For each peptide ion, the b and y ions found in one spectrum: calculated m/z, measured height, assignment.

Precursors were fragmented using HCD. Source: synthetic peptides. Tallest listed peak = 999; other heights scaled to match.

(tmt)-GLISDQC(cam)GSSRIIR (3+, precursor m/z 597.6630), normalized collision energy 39
175.12 689 y_1
279.20 20 y_4 2+
287.19 140 b_1
288.20 140 y_2
322.71 40 y_5 2+
366.23 30 y_6 2+
394.74 50 y_7 2+
400.28 539 b_2
401.29 180 y_3
474.76 70 y_8 2+
513.36 470 b_3
538.79 999 y_9 2+
596.30 30 y_10 2+
600.39 240 b_4
639.81 60 y_11 2+
644.42 20 y_5
695.85 210 b_11 2+
696.36 190 y_12 2+
715.42 729 b_5
752.39 90 b_12 2+
752.90 110 y_13 2+
788.47 40 y_7
808.93 130 b_13 2+
843.48 110 b_6
948.50 20 y_8
1003.51 20 b_7
1060.53 30 b_8

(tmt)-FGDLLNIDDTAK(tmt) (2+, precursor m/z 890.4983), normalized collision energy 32
376.28 689 y_1
377.24 180 b_1
434.26 70 b_2
447.31 160 y_2
548.36 639 y_3
549.29 999 b_3
662.37 290 b_4
663.39 490 y_4
775.46 280 b_5
778.41 280 y_5
889.50 280 b_6
1002.58 150 b_7
1005.54 290 y_7
1117.61 300 b_8
1118.63 270 y_8
1231.71 400 y_9
1232.64 450 b_9
1333.68 50 b_10
1346.74 40 y_10
1403.76 150 y_11

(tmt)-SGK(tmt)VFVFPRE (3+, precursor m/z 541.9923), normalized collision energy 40
148.06 40 y_1
304.16 20 y_2
317.20 90 b_1
366.24 160 b_3 2+
374.22 30 b_2
401.21 180 y_3
415.78 350 b_4 2+
489.31 999 b_5 2+
538.85 999 b_6 2+
548.28 130 y_4
612.38 440 b_7 2+
647.35 90 y_5
654.39 110 y_9 2+
660.91 90 b_8 2+
794.42 130 y_6
893.49 90 y_7

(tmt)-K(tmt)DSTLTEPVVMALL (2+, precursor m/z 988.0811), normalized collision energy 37
245.19 60 y_2
587.43 40 b_1
617.36 999 b_7 2+
665.88 869 b_8 2+
702.46 110 b_2
715.42 989 b_9 2+
764.95 440 b_10 2+
789.49 10 b_3
830.47 60 b_11 2+
865.99 20 b_12 2+
890.53 50 b_4
1003.62 60 b_5
1104.67 50 b_6
1233.71 200 b_7
1330.76 10 b_8
1429.83 30 b_9
1528.90 10 b_10

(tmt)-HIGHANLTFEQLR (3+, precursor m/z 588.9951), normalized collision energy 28
175.12 100 y_1
288.20 29 y_2
337.70 771 b_4 2+
367.23 86 b_1
373.22 542 b_5 2+
430.24 999 b_6 2+
480.31 86 b_2
486.78 485 b_7 2+
537.33 243 b_3
545.30 128 y_4
546.30 43 y_9 2+
610.84 29 b_9 2+
614.83 86 y_10 2+
643.34 14 y_11 2+
674.39 128 b_4
675.36 86 b_10 2+
692.37 328 y_5
699.88 29 y_12 2+
739.39 57 b_11 2+
745.43 29 b_5
793.42 542 y_6
795.93 29 b_12 2+
906.50 200 y_7
1020.55 300 y_8
1091.58 157 y_9

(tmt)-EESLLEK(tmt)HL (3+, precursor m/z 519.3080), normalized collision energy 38
132.10 20 y_1
269.16 360 y_2
313.71 90 y_3 2+
359.21 60 b_1
378.23 60 y_4 2+
434.78 50 y_5 2+
488.26 120 b_2
534.83 10 y_7 2+
575.29 410 b_3
599.36 10 y_8 2+
626.42 120 y_3
644.38 999 b_7 2+
688.37 490 b_4
712.91 40 b_8 2+
755.46 140 y_4
801.46 150 b_5
868.55 50 y_5
930.50 120 b_6

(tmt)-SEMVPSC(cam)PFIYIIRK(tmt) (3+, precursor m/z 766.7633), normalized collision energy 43
317.20 250 b_1
376.28 519 y_1
446.24 826 b_2
461.31 19 y_5 2+
532.38 58 y_2
577.29 999 b_3
639.91 115 y_8 2+
645.46 38 y_3
676.35 903 b_4
719.93 38 y_9 2+
758.54 38 y_4
763.44 38 y_10 2+
773.41 19 b_5
811.97 154 y_11 2+
860.44 96 b_6
921.61 115 y_5
1020.47 96 b_7
1034.69 38 y_6
1181.76 38 y_7
1278.81 96 y_8
1622.93 77 y_11

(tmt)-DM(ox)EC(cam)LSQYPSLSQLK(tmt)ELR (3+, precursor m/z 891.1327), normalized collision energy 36
175.12 320 y_1
288.20 400 y_2
345.20 250 b_1
387.76 30 y_4 2+
417.25 50 y_3
444.30 30 y_5 2+
492.23 70 b_2
508.33 30 y_6 2+
551.84 60 y_7 2+
608.38 50 y_8 2+
621.28 130 b_3
651.90 20 y_9 2+
700.43 699 y_10 2+
774.50 70 y_4
781.31 260 b_4
781.96 250 y_11 2+
845.99 60 y_12 2+
887.59 80 y_5
889.50 100 y_13 2+
894.39 160 b_5
946.05 50 y_14 2+
981.42 140 b_6
1015.65 70 y_6
1026.06 70 y_15 2+
1090.58 50 y_16 2+
1102.68 270 y_7
1109.48 230 b_7
1128.08 10 b_15 2+
1192.60 40 b_16 2+
1215.76 80 y_8
1249.14 40 b_17 2+
1272.54 110 b_8
1302.79 160 y_9
1399.85 999 y_10
1562.91 140 y_11
1690.97 30 y_12
1778.00 40 y_13

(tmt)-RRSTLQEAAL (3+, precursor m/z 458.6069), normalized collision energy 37
132.10 370 y_1
203.14 130 y_2
315.21 120 b_3 2+
365.73 20 b_4 2+
386.27 10 b_1
422.27 50 b_5 2+
486.30 230 b_6 2+
550.82 999 b_7 2+
586.34 360 b_8 2+
621.86 80 b_9 2+

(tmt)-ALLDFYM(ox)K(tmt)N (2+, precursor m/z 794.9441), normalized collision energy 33
301.21 490 b_1
414.29 589 b_2
490.32 150 y_2
527.38 340 b_3
637.35 80 y_3
642.40 999 b_4
728.92 150 b_8 2+
789.47 260 b_5
800.42 60 y_4
947.49 220 y_5
952.53 160 b_6
1062.51 120 y_6
1175.60 110 y_7
1288.68 80 y_8

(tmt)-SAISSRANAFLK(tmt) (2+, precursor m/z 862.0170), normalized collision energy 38
317.20 270 b_1
376.28 999 y_1
388.24 430 b_2
489.36 340 y_2
501.32 310 b_3
568.34 60 y_8 2+
588.36 180 b_4
617.84 130 b_10 2+
636.43 170 y_3
674.38 180 b_11 2+
675.39 90 b_5
703.92 90 y_11 2+
707.47 150 y_4
821.51 150 y_5
831.49 200 b_6
892.55 210 y_6
1016.57 110 b_8
1087.61 50 b_9
1222.71 100 y_9
1234.67 100 b_10
1347.76 190 b_11

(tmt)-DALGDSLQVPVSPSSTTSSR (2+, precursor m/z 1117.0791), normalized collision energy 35
175.12 90 y_1
262.15 30 y_2
345.20 320 b_1
349.18 30 y_3
416.23 310 b_2
450.23 40 y_4
529.32 220 b_3
551.28 20 y_5
586.34 90 b_4
638.31 50 y_6
701.37 629 b_5
725.34 20 y_7
788.40 220 b_6
822.40 210 y_8
901.48 190 b_7
909.43 160 y_9
1008.50 40 y_10
1029.54 659 b_8
1105.55 999 y_11
1128.61 410 b_9
1204.62 170 y_12
1225.66 10 b_10
1324.73 40 b_11
1332.68 110 y_13
1411.76 20 b_12
1445.76 60 y_14
1532.79 280 y_15
1647.82 30 y_16
1704.84 100 y_17
1817.92 40 y_18
1888.96 60 y_19